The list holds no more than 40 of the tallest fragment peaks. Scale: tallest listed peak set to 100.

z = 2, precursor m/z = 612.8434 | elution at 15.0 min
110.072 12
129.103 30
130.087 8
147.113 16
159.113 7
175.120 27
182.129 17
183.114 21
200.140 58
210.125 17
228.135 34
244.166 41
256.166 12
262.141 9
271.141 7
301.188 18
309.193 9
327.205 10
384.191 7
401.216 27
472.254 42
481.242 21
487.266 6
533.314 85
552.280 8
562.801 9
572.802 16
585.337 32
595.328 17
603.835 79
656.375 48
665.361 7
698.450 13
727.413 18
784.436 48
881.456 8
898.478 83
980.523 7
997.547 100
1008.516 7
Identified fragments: y10 997.547, y9 898.478, precursor-H2O++ 603.835, a2 200.140, y6 656.375, y8 784.436, y4 472.254, b2 228.135, y5 585.337, y3 401.216, y1 175.120, b5-NH3 481.242, y7 727.413, b2-H2O 210.125, int AAI 256.166, b3 327.205, b3-H2O 309.193, y9-NH3 881.456, b6-NH3 552.280, y3-NH3 384.191, int VNG 271.141, y10-NH3 980.523
Peptide candidates:
  QVVNGAAIAPER (prob. 0.99)
PTMs: none; Calculated monoisotopic mass: 1223.6622 Da; Mass error: +8.2 ppm; Intensity explained: 68%; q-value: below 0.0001; Source protein: YheO domain protein (DVU_2206, Q729Z1); Position in protein: 164-175

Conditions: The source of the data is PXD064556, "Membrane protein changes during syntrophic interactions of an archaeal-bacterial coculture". Species listed for the study: Nitratidesulfovibrio vulgaris str. Hildenborough and Methanococcus maripaludis S2. Sample conditions: material: whole cells; medium: CCMA medium, anaerobic, 37 °C; time: stationary phase. The protein sample was treated with trypsin for digestion. Spectra from Orbitrap Exploris 480, fragmentation method HCD.